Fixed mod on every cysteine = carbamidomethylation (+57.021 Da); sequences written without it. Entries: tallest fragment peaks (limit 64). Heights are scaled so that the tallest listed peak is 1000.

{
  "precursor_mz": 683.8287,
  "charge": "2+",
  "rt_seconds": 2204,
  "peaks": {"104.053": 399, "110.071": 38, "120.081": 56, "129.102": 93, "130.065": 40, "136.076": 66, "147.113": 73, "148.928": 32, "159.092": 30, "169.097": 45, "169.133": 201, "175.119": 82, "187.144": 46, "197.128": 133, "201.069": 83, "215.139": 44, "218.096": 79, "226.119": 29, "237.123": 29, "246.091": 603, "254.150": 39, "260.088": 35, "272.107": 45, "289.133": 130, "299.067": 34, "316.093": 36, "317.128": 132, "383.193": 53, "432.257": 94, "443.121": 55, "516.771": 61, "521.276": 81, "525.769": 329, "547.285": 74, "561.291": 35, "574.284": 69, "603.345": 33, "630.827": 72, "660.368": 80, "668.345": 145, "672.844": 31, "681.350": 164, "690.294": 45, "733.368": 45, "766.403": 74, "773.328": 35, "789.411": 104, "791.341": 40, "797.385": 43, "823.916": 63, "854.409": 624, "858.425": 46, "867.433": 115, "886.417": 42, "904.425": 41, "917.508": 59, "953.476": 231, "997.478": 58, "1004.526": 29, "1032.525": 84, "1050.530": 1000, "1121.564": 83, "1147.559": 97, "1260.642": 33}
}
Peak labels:
y9 1050.53
y7 854.41
b3 246.09
M immonium 104.05
y9(2+) 525.77
y8 953.48
internal-PV-28 169.13
y5 668.35
internal-PV 197.13
b4 317.13
a4 289.13
y1-18 129.10
y9-18 1032.53
y10 1121.56
y4 521.28
a3 218.10
y1 147.11
F immonium 120.08
internal-PVGE 383.19
internal-TL-28 187.14
internal-AP 169.10
internal-PVGEFC 690.29
internal-TL 215.14
y6 797.39
internal-PVG 254.15
y10(2+) 561.29
Peptide matches:
1) GGMAPVGEFCTLK - confident, 99%
Modifications: only the fixed ones
Error: +0.6 ppm
Explained intensity: 69%
Bond coverage: 8 of 12
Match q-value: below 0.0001

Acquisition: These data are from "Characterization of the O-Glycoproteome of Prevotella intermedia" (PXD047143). The sample is from Prevotella intermedia ATCC 25611 = DSM 20706. Conditions of this sample: strain: ATCC 25611. The proteins were cleaved with trypsin. Spectra from Orbitrap Fusion Lumos.